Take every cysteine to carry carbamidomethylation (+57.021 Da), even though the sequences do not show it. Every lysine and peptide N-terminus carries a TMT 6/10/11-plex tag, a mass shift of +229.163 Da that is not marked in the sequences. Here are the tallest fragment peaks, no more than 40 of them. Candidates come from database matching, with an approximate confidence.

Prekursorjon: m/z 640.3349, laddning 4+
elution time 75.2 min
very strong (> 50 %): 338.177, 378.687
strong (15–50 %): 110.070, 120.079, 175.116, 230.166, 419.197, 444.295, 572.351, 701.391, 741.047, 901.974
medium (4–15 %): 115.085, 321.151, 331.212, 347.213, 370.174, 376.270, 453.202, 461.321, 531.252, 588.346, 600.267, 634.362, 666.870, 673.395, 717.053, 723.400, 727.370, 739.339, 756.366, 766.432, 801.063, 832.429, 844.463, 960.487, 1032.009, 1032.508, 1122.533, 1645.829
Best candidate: TIQEMQQKLEDFRDYR
Assignment confidence: 99%
Calculated mass: 2557.3365 Da
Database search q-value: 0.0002
Observed mass: 2557.310 Da
Order taken from the database: Q7-K8, L9-E10, F12-R13
Annotated peaks: 175.116 is y1 +R, 338.177 is y2 +Y, 453.202 is y3 +D, 756.366 is y5 +FR, 378.687 is y5++, 331.212 is b1 +T, 444.295 is b2 +I, 572.351 is b3 +Q, 701.391 is b4 +E, 832.429 is b5 +M, 960.487 is b6 +Q, 723.400 is b8++ +QK, 844.463 is b10++ +LE, 901.974 is b11++ +D, 741.047 is b14+++ +FRD, 321.151 is y2-NH3, 739.339 is y5-NH3, 370.174 is y5-NH3++, 727.370 is y9-NH3++, 673.395 is a4, 419.197 is DFR internal, 120.079 is imm(F), 230.166 is whole tag

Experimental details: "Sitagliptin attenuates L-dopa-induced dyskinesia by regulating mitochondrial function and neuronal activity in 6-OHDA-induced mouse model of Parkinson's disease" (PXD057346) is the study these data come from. Origin (species): Mus musculus. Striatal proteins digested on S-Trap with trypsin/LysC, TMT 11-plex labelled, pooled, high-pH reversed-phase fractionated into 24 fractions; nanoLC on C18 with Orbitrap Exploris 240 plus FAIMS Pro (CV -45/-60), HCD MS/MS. The sample: run type: fraction series; material: striatum; mixed conditions: vehicle + L-dopa and sitagliptin + L-dopa; fraction: fraction 11. Proteolytic enzyme: trypsin. The measurements used Orbitrap Exploris 240 as the mass spectrometer and HCD for fragmentation.